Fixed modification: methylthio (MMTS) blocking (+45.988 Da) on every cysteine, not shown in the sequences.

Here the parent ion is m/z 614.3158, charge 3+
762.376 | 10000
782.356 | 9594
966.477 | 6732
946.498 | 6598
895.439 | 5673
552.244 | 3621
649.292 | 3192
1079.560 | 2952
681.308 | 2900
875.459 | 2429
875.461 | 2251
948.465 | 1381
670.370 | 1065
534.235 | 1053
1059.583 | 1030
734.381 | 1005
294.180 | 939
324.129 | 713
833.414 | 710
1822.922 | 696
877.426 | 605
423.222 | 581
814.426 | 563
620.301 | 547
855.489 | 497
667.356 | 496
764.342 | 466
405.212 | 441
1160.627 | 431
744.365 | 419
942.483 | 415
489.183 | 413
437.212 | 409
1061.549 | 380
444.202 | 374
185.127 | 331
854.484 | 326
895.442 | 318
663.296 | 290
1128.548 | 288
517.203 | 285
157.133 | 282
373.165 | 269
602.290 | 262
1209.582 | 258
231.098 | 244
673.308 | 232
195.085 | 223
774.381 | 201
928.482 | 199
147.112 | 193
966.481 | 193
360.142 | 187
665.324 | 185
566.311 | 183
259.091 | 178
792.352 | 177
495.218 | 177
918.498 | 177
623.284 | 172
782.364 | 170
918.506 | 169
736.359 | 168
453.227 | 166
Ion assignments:
y1 147.112
internal LA-CO 157.133
internal LA 185.127
b2 195.085
internal TE 231.098
internal EE 259.091
y2 294.180
b3 324.129
internal TEE 360.142
y3-H2O 405.212
y3 423.222
b4 437.212
internal TEEE 489.183
internal HEID 495.218
b5-H2O 534.235
b5 552.244
b6 649.292
y5-H2O 663.296
y5 681.308
a7 734.381
b7-H2O 744.365
b7 762.376
y6-H2O 764.342
b14++ 774.381
y6 782.356
b8 875.461
y7-H2O 877.426
y7 895.442
a9 918.498
b9-H2O 928.482
b9 946.498
y8-H2O 948.465
y8 966.477
b10 1059.583
y9-H2O 1061.549
y9 1079.560
b11 1160.627
Best candidate: GHEIDPLLALTEEEFK (very high, 99%)
Modifications: none
Formula: C83H129N19O28
Precursor mass error: +0.1 ppm
Share of listed intensity explained: 78%
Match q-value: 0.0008
Source protein: 40S ribosomal protein S15, putative (Tb07.22O10.360, Q57XN7)
Position in protein: 26-41
Species: Trypanosoma brucei
Residues whose order the peaks leave open: G1-H2

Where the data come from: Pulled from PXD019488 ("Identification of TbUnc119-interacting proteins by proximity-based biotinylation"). The sample is from Trypanosoma brucei. Sample conditions: strain: procyclic form; material: cells; genotype: N-terminal BioID2 fusion of TbUnc119 (3HA-BioID2-TbUnc119), cumate-inducible; treatment: proximity biotinylation bait: TbUnc119; extract: streptavidin affinity-purified biotinylated proteins, on-bead trypsin digest. Enzyme: trypsin. Measured on TripleTOF 5600.